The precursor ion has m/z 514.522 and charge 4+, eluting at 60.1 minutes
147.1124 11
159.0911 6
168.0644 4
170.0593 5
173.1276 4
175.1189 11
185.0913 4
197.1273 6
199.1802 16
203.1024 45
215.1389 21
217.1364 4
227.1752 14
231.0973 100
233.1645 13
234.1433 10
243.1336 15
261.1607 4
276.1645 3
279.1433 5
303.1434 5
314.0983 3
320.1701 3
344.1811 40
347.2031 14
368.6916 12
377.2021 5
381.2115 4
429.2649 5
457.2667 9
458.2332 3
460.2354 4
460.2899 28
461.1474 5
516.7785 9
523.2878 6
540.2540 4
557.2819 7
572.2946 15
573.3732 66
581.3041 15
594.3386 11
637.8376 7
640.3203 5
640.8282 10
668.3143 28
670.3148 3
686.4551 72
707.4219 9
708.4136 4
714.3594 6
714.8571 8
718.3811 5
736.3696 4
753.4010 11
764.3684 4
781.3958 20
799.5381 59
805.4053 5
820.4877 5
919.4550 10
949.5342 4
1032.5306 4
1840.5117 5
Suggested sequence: YRYGQLIEINSHSLFSK, probability 99%
Modified residues: none
Chemical formula: C94H143N25O27
Monoisotopic mass: 2054.0585 Da
Matched intensity: 21%
Backbone bonds with an ion: 12 of 16
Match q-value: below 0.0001
Explained peaks:
mz,ion
147.1124,y1
234.1433,y2
381.2115,y3
718.3811,y6
805.4053,y7
919.4550,y8
460.2354,y8^2
1032.5306,y9
516.7785,y9^2
581.3041,y10^2
637.8376,y11^2
320.1701,b2
540.2540,b4
668.3143,b5
781.3958,b6
572.2946,y10-18^2
303.1434,b2-17
764.3684,b6-17
640.3203,a5
753.4010,a6
Likely interfering peptide: TEIIILATR (2+, m/z 515.32): y1 175.1189, b2 231.0973, y2 276.1645, b3 344.1811, y3 347.2031, b4 457.2667, y5 573.3732, y6 686.4551, y7 799.5381

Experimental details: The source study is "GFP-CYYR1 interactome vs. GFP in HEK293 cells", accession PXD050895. The origin of the sample is Homo sapiens. Sample conditions: strain: HEK293; material: cell lysate; extract: GFP-Trap affinity pull-down. Proteins were proteolysed with trypsin. Instrument: Q Exactive HF-X, HCD.